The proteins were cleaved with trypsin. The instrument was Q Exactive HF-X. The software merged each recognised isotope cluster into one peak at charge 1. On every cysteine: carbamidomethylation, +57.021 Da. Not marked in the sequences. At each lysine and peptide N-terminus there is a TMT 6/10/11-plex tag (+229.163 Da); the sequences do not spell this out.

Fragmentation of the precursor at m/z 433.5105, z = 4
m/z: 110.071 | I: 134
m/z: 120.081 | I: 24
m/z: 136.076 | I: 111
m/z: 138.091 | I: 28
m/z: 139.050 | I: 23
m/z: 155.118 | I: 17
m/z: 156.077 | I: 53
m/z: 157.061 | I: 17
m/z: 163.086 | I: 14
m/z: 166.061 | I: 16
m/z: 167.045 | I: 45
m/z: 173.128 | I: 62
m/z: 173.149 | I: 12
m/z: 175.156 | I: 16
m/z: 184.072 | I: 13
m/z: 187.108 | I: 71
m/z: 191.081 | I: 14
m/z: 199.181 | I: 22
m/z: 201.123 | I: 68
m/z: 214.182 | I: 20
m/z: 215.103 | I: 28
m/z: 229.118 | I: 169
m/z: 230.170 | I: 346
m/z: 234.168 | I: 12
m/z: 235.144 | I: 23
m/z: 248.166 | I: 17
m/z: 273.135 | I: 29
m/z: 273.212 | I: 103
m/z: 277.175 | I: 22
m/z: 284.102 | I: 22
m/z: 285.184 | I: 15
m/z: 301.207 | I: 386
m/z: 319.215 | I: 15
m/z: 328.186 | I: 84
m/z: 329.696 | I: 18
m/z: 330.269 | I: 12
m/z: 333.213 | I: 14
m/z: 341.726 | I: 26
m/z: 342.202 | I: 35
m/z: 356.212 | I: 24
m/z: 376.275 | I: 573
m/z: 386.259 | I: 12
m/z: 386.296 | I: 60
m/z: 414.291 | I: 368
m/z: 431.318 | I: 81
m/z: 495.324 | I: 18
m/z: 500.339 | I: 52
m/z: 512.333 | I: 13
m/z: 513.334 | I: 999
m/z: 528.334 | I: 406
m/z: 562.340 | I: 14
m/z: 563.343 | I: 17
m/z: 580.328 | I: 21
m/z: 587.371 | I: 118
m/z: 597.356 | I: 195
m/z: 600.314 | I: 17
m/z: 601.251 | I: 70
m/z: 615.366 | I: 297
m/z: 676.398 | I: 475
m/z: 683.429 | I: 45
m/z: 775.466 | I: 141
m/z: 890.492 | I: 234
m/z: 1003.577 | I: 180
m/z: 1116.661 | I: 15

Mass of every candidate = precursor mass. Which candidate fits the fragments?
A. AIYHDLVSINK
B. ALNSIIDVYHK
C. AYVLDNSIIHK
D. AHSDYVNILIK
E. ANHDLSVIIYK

(B)
b and y ions matched: 3 for A, 11 for B, 4 for C, 2 for D and 2 for E.

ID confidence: 0.99
Assigned peaks: 376.275 is y1; 513.334 is y2; 676.398 is y3; 775.466 is y4; 890.492 is y5; 1003.577 is y6; 1116.661 is y7; 301.207 is b1; 414.291 is b2; 528.334 is b3; 615.366 is b4; 495.324 is y2-H2O; 597.356 is b4-H2O; 273.212 is a1; 386.296 is a2; 500.339 is a3; 587.371 is a4; 173.128 is internal-SI-CO; 187.108 is internal-DV-CO; 201.123 is internal-SI; 215.103 is internal-DV; 229.118 is internal-ID; 328.186 is internal-IDV; 342.202 is internal-IID; 110.071 is imm. H; 136.076 is imm. Y; 230.170 is whole tag